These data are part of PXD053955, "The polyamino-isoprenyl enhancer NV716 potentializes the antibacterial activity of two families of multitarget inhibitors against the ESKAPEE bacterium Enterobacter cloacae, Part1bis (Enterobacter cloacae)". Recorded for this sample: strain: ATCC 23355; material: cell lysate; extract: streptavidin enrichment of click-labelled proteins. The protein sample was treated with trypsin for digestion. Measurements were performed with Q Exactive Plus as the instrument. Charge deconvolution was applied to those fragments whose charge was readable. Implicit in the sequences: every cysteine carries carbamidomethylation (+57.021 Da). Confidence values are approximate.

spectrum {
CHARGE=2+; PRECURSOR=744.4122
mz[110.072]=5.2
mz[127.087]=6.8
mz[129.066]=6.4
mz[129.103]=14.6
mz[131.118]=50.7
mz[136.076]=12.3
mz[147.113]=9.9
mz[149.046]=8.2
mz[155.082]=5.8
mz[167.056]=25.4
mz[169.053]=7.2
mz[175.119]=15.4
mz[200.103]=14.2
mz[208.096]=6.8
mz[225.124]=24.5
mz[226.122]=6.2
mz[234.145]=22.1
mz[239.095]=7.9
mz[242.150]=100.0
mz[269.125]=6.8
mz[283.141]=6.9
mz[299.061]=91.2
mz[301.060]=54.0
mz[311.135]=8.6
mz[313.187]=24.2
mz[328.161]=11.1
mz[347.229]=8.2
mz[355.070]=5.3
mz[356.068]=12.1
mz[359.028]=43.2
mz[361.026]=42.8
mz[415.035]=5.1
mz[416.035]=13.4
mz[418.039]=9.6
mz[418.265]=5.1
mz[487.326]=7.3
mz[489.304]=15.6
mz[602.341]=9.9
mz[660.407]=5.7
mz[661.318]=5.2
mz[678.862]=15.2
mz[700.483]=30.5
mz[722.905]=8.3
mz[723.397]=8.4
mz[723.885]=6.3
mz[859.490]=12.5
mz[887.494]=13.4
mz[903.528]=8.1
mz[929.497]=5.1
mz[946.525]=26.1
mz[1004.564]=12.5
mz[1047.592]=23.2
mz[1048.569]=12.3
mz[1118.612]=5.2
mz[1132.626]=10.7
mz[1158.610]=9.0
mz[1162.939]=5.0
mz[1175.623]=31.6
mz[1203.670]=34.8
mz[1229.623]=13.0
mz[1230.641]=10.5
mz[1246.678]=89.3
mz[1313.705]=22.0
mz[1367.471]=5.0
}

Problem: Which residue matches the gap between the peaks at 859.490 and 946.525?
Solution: Spacing 87.035 -> serine (S), residue mass 87.032.

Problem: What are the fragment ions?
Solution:
m/z 242.150: b2
m/z 1246.678: y13
m/z 1175.623: y12
m/z 946.525: y9
m/z 225.124: b2-NH3
m/z 313.187: b3
m/z 1047.592: y10
m/z 234.145: y2
m/z 489.304: y5
m/z 678.862: y14-H2O++
m/z 129.103: y1-H2O
m/z 200.103: AGA internal
m/z 859.490: y8
m/z 328.161: QAGA internal
m/z 147.113: y1
m/z 1158.610: y12-NH3
m/z 347.229: y3
m/z 660.407: y6
m/z 1118.612: y11
m/z 929.497: y9-NH3
m/z 418.265: y4

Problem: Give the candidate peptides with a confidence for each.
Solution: IQAGATSAQK(+43.01)AALSK
Confidence: 90%

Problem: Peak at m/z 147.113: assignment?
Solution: The ion observed at m/z 147.113 is y1. It represents the last residue (K), charge 1+.

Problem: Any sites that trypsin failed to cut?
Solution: Zero.